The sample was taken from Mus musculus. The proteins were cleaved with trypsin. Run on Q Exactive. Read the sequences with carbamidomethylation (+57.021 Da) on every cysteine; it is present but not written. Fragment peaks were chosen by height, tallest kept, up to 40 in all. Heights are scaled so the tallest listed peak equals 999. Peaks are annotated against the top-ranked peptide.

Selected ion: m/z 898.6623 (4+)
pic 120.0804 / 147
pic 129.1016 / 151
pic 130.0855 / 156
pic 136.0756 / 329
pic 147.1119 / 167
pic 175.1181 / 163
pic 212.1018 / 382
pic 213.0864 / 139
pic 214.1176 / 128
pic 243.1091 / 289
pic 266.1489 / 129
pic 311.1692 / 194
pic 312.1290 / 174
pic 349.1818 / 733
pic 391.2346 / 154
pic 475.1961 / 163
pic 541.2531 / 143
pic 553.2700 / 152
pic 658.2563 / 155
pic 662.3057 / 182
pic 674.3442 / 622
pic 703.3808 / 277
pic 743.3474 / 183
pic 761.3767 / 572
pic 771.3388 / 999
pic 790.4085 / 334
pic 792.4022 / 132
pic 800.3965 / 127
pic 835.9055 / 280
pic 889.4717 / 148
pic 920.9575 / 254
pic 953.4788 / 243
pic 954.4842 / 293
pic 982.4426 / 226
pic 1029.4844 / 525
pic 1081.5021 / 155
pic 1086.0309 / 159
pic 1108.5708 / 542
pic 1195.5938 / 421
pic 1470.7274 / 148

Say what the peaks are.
{"175.1181": "y1 +R", "349.1818": "y3 +SS", "674.3442": "y6 +PLD", "761.3767": "y7 +S", "1108.5708": "y10 +PLH", "1195.5938": "y11 +S", "1470.7274": "y13 +FQ", "800.3965": "y14++ +E", "835.9055": "y15++ +A", "920.9575": "y17++ +GL", "1029.4844": "y19++ +GC", "1086.0309": "y20++ +I", "312.1290": "b3 +SSH", "475.1961": "b4 +Y", "658.2563": "b7-H3PO4", "771.3388": "b8-H3PO4", "982.4426": "b10-H3PO4", "1081.5021": "b11-H3PO4", "541.2531": "b11-H3PO4++", "662.3057": "b13-H3PO4++", "212.1018": "int. PN", "214.1176": "int. NV", "243.1091": "int. NQ", "311.1692": "int. PNV", "553.2700": "int. PNVNQ", "120.0804": "Imm-F", "136.0756": "Imm-Y"}

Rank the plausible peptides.
SSHYGGS[Phospho]LPNVNQIGCGLAEFQSPLHSPLDSSR
Confidence in the match: 95%

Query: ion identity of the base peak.
The peak at m/z 771.3388 is assigned to b8-H3PO4, which represents the first 8 residues (SSHYGGSL), charge 1+ after loss of phosphoric acid.

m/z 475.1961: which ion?
mz=475.1961; ion=b4; description=the first 4 residues (SSHY), charge 1+